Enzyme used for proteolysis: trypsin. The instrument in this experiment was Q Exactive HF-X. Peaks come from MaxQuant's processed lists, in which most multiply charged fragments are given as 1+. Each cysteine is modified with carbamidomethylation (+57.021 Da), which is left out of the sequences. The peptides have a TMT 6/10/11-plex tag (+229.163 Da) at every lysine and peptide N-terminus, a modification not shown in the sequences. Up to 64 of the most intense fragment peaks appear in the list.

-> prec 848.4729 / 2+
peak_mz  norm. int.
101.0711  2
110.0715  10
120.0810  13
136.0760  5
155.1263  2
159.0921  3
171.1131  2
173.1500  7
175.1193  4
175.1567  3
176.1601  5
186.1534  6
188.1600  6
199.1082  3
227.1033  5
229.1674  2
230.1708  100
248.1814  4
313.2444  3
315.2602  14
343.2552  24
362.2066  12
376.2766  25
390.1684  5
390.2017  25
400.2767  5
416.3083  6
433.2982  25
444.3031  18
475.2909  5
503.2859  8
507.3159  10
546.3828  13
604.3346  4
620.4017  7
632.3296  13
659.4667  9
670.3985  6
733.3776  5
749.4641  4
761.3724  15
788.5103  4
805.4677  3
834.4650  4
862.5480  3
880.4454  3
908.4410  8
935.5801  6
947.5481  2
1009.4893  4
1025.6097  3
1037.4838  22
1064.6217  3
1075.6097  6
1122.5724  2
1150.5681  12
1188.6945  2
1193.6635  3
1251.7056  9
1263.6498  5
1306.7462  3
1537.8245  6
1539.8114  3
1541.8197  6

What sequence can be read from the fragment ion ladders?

The precursor ion (m/z 848.4729, charge 2+) has a neutral mass of 1694.931 Da.

y ladder, starting at 19.018 for water plus a proton, read from the C-terminus:
y1 376.2766: +357.2588 = K(+229.16)
y2 433.2982: +57.0216 = G
y3 546.3828: +113.0846 = L/I
y4 659.4667: +113.0839 = L/I
y5 788.5103: +129.0436 = E
y6 935.5801: +147.0698 = F
y7 1064.6217: +129.0416 = E
y8 1193.6635: +129.0418 = E
y9 1306.7462: +113.0827 = L/I
Step from the last y ion to MH+: 389.19 = C(+57.02) with the terminal +229.16

From the N-terminus, the b series, with one proton (1.007) as its origin:
b1 390.2017: +389.1944 = C(+57.02) with the terminal +229.16
b2 503.2859: +113.0842 = L/I
b3 632.3296: +129.0437 = E
b4 761.3724: +129.0428 = E
b5 908.4410: +147.0686 = F
b6 1037.4838: +129.0428 = E
b7 1150.5681: +113.0843 = L/I
b8 1263.6498: +113.0817 = L/I
What remains between the final b ion and the whole peptide (MH+, less water)? 414.28 = a gap that may be G + K(+229.16) (this step gives no order)

The peptide assignment is CLEEFELLGK, for which the calculated mass is 1694.932 Da. The ladders do not distinguish L from I.

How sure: 99%
Explained peaks:
* 120.0810 = immonium F
* 171.1131 = int. LG
* 230.1708 = tag ion
* 362.2066 = a1
* 376.2766 = y1
* 390.2017 = b1
* 433.2982 = y2
* 475.2909 = a2
* 503.2859 = b2
* 546.3828 = y3
* 604.3346 = a3
* 632.3296 = b3
* 659.4667 = y4
* 733.3776 = a4
* 761.3724 = b4
* 788.5103 = y5
* 880.4454 = a5
* 908.4410 = b5
* 935.5801 = y6
* 1009.4893 = a6
* 1037.4838 = b6
* 1064.6217 = y7
* 1122.5724 = a7
* 1150.5681 = b7
* 1193.6635 = y8
* 1263.6498 = b8
* 1306.7462 = y9